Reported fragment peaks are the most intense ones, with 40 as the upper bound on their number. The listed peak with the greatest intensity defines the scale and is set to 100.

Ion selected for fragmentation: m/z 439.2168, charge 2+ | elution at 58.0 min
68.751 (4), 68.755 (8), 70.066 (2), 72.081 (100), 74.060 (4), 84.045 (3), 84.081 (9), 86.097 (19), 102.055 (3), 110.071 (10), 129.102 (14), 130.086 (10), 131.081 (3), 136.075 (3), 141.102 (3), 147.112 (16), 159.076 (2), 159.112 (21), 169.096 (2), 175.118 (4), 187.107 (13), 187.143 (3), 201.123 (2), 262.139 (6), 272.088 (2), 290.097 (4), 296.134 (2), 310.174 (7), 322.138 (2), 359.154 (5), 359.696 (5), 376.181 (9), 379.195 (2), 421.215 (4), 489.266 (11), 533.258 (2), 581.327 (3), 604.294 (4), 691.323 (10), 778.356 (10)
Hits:
1. VSSDLNDK - 0.99
Mods: none
Monoisotopic mass: 876.4189 Da
Precursor mass error: +0.2 ppm
Share of listed intensity explained: 77%
Backbone bonds with an ion: 7 of 7
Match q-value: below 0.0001
Stretches of unproven order: none
Ion assignments: 72.081 V immonium | 84.081 K-NH3 immonium | 86.097 L/I immonium | 129.102 y1-H2O | 130.086 y1-NH3 | 147.112 y1 | 159.112 a2 | 169.096 b2-H2O | 187.107 b2 | 262.139 y2 | 272.088 int SSD-H2O | 290.097 int SSD | 359.154 y3-NH3 | 376.181 y3 | 489.266 y4 | 604.294 y5 | 691.323 y6 | 778.356 y7

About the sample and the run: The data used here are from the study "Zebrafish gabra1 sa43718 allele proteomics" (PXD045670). The material is from Danio rerio. Sample details: material: whole brain homogenate. Enzymatic digestion was performed using trypsin. For these measurements the instrument was Q Exactive.